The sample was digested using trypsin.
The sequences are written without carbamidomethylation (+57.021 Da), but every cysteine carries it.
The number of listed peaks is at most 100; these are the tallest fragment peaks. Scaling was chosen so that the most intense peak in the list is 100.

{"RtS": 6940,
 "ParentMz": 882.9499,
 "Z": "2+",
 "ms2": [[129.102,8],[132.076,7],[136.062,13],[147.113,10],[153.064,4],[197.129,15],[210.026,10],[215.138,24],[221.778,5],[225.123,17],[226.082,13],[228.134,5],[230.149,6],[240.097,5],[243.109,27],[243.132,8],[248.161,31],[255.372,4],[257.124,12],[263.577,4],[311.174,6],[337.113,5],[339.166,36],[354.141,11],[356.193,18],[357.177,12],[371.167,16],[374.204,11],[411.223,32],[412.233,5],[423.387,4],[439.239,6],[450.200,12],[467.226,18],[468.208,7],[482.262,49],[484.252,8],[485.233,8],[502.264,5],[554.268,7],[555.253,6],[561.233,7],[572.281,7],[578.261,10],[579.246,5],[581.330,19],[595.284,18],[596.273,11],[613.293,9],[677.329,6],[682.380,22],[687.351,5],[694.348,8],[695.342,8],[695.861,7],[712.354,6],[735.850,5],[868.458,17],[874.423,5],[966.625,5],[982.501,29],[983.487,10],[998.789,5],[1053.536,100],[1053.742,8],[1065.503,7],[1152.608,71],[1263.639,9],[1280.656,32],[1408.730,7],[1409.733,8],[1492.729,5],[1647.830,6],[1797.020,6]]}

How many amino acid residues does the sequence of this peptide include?
It contains 15 residues.

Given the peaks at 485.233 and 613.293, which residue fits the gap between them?
The distance between the peaks is 128.060, which fits the residue mass of glutamine (Q), 128.059.

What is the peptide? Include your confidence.
ELNQQVANWTVAYTK
Estimated probability: 99%
Competing matches: none in contention

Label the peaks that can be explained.
- 1053.54: y9+
- 1152.61: y10+
- 482.26: y4+
- 339.17: b3-H2O+
- 411.22: y3+
- 1280.66: y11+
- 248.16: y2+
- 982.50: y8+
- 243.11: internal NQ
- 215.14: a2+
- 682.38: y6+
- 581.33: y5+
- 595.28: b5-H2O+
- 467.23: b4-H2O+
- 356.19: internal LNQ
- 225.12: b2-H2O+
- 868.46: y7+
- 371.17: internal NQQ
- 357.18: b3+
- 257.12: internal QQ
- 596.27: b5-NH3+
- 147.11: y1+
- 613.29: b5+
- 1263.64: y11-NH3+
- 485.23: b4+
- 129.10: y1-H2O+
- 243.13: b2+
- 484.25: internal LNQQ
- 694.35: b6-H2O+
- 695.34: b6-NH3+
- 1409.73: y12+ M+1
- 1408.73: y12+
- 695.86: y12-H2O++
- 468.21: b4-NH3+
- 1065.50: b9-H2O+
- 712.35: b6+
- 230.15: y2-H2O+
- 228.13: internal LN